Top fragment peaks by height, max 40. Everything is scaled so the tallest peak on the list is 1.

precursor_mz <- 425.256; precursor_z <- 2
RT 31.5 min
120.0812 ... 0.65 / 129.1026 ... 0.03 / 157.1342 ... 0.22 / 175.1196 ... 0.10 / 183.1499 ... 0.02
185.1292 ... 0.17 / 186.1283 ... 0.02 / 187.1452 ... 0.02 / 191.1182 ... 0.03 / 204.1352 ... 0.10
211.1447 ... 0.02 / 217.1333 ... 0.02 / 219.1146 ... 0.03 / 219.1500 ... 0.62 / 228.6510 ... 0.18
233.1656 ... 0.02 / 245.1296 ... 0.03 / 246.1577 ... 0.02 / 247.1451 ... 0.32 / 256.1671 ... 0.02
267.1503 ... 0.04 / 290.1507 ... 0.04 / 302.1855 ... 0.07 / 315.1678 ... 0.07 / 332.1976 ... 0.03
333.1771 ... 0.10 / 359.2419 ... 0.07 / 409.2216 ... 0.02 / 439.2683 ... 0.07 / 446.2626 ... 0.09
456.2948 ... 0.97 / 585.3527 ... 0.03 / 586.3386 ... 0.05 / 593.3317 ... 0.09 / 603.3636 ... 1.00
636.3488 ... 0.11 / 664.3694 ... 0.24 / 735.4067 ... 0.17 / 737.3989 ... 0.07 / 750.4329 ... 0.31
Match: VFFPLAR [99%]
Elemental formula: C43H64N10O8
Intensity explained: 78%
Cleavages seen: 6 of 6
From protein: Tetratricopeptide repeat protein (DVU_1843, Q72AZ7)
Position in protein: 20-26
Stretches of unproven order: none
Interpreted peaks: [(120.08, "immonium F"), (157.13, "int LA-CO"), (175.12, "y1"), (183.15, "int PL-CO"), (185.13, "int LA"), (211.14, "int PL"), (217.13, "int FP-CO"), (219.15, "a2"), (228.65, "y4(2+)"), (245.13, "int FP"), (246.16, "y2"), (247.15, "b2"), (302.19, "y5(2+)"), (359.24, "y3"), (439.27, "y4-NH3"), (456.29, "y4"), (586.34, "b5-H2O"), (603.36, "y5"), (750.43, "y6")]

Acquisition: The study covers Nitratidesulfovibrio vulgaris str. Hildenborough and Methanococcus maripaludis S2. Sample conditions: material: whole cells; medium: CCMA medium, anaerobic, 37 °C; time: stationary phase. enzyme=trypsin. The instrument in this experiment was Orbitrap Exploris 480; ions were fragmented by HCD.